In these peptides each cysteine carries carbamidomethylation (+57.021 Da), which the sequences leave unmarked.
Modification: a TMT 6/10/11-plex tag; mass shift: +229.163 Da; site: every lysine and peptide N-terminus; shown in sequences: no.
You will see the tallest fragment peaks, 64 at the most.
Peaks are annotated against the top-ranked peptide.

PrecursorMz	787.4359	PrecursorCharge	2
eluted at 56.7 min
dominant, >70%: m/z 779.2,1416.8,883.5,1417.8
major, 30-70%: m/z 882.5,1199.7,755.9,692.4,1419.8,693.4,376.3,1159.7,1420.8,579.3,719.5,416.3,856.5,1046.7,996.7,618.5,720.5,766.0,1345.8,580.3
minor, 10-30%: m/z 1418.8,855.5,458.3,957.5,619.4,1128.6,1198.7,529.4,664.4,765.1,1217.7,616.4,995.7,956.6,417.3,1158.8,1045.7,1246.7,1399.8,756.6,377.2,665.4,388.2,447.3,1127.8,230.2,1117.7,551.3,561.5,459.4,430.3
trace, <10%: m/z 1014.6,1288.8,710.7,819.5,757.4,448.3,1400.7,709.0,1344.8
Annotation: y6 882.5 | b4 692.4 | y1 376.3 | b3 579.3 | y5 719.5 | b2 416.3 | y4 618.5 | b5 855.5 | b9 1198.7 | a4 664.4 | y7 995.7 | b6 956.6 | b2 13C 417.3 | y8 1158.8 | y1 13C 377.2 | a2 388.2 | y2 447.3 | a3 551.3 | y3 561.5 | y2-NH3 430.3
Best hit: GEYIYTGNAK 99%
Chemical formula: C66[13C]8H114N14[15N]2O21 | Precursor error: +1.2 ppm | Explained intensity: 29% | Cleavages seen: 8 of 9 | Organism: Homo sapiens | Observed mass: 1572.857 Da

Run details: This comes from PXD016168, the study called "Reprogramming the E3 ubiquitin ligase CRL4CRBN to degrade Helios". Organism(s): Homo sapiens. Sample conditions: run type: fraction series; strain: Jurkat; material: cells; health: T-cell acute lymphoblastic leukemia cell line; time: 4 hours; tmt channels: vehicle (DMSO) x3, ALV1 1 µM, ALV2 1 µM; fraction: 12. Peptides were produced with trypsin as the protease. Precursors were fragmented using CID; instrument: Orbitrap Fusion Lumos. MS2 resolution: low (0.5 m/z tolerance).